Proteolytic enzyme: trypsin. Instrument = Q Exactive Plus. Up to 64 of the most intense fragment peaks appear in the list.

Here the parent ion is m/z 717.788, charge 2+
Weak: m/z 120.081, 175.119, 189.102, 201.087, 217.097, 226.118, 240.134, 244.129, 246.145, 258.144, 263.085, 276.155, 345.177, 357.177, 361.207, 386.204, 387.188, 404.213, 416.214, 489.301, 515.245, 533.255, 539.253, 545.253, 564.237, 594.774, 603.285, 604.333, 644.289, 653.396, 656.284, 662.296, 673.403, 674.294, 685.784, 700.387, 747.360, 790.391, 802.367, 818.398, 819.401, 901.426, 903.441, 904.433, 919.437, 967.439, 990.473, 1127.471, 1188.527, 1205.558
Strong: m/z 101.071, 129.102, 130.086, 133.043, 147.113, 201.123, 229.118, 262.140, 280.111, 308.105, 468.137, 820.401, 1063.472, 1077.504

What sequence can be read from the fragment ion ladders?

Precursor (2+) at m/z 717.788: neutral mass 1433.561 Da.

The y ladder begins at 19.018 (water plus a proton) and is read from the C-terminus:
y1 147.113: +128.095 = K
y2 262.140: +115.027 = D
y3 361.207: +99.067 = V
y4 489.301: +128.094 = K
y5 604.333: +115.032 = D
y7 820.401: +216.068 = perhaps D + T, or E + S (order unknown)
y8 967.439: +147.038 = M(+15.99)
y9 1127.471: +160.032 = C(+57.02)
Interval from the last y ion to the full peptide (MH+): 307.10 = perhaps C(+57.02) + F (order unknown)

We read the b series from the N-terminus, starting from a proton (1.007):
b2 308.105: +307.098 = perhaps C(+57.02) + F (order unknown)
b3 468.137: +160.032 = C(+57.02)

Reading, N- to C-terminus: [307.098 Da]C(+57.02)M(+15.99)[216.068 Da]DKVDK (unresolved stretches are given as masses).

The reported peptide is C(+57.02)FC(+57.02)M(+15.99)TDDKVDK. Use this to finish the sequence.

Gap 307.098 -> C(+57.02)F (307.099)
Gap 216.068 -> TD (216.075)
Whole peptide: calculated 1433.563 Da, measured 1433.561.

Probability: 0.99
Ion assignments: 120.081 is immonium F, 129.102 is y1-H2O, 130.086 is y1-NH3, 133.043 is a1, 147.113 is y1, 244.129 is y2-H2O, 262.140 is y2, 280.111 is a2, 308.105 is b2, 361.207 is y3, 468.137 is b3, 489.301 is y4, 564.237 is y9++, 604.333 is y5, 685.784 is precursor-CH4SO++, 820.401 is y7, 903.441 is y8-CH4SO, 967.439 is y8, 1063.472 is y9-CH4SO, 1127.471 is y9